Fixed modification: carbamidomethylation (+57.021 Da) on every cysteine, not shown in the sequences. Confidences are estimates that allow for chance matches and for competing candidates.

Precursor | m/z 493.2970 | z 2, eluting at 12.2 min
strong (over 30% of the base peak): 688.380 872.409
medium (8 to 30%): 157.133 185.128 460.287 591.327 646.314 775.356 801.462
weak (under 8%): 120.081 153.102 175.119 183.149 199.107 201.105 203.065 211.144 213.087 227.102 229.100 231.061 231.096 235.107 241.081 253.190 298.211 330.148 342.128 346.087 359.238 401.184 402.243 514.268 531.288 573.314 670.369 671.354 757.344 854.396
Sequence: LALPMTALR (0.99)
Modified residues: none
Elemental formula: C44H80N12O11S
Bond coverage: 6 of 8
Neutral mass: 984.579 Da
Stretches of unproven order: L1-A2, A7-L8
Fragment assignments: a2 (157.133) | y1 (175.119) | int(LP-CO) (183.149) | b2 (185.128) | int(PM-CO) (201.105) | int(LP) (211.144) | int(PM) (229.100) | b3 (298.211) | int(PMT) (330.148) | y3 (359.238) | int(PMTA) (401.184) | y4 (460.287) | int(PMTAL) (514.268) | y5-H2O (573.314) | y5 (591.327) | y6-H2O (670.369) | y6-NH3 (671.354) | y6 (688.380) | y7 (801.462)

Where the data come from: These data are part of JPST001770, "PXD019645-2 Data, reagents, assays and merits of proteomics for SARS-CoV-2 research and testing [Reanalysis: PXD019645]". The enzyme used for digestion was trypsin. The instrument used was Orbitrap Fusion Lumos.